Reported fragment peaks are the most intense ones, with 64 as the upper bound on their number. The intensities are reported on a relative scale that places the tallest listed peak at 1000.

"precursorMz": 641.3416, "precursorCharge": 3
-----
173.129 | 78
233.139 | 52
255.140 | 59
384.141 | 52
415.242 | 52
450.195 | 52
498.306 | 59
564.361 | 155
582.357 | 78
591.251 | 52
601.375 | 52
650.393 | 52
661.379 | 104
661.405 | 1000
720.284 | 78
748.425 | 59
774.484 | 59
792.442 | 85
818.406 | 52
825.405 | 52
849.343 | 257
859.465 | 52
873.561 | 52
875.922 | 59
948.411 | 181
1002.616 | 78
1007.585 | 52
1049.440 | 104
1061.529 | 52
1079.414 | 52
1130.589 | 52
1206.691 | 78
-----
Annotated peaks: 564.36 y4 | 661.41 y5 +P | 774.48 y6 +I | 873.56 y7 +V | 1002.62 y8 +E | 173.13 a2
Matches:
1. SIPYGC(cam)LEEVIPYLIR [0.90]
Molecular formula: C89H140N20O25S | Error: +0.5 ppm | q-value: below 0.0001 | Residues whose order the peaks leave open: S1-E8, Y13-R16

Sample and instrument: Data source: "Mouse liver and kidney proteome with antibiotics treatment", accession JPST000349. Sampled organism(s): Mus musculus. The proteins underwent trypsin digestion. Note that the instrument was TripleTOF 5600.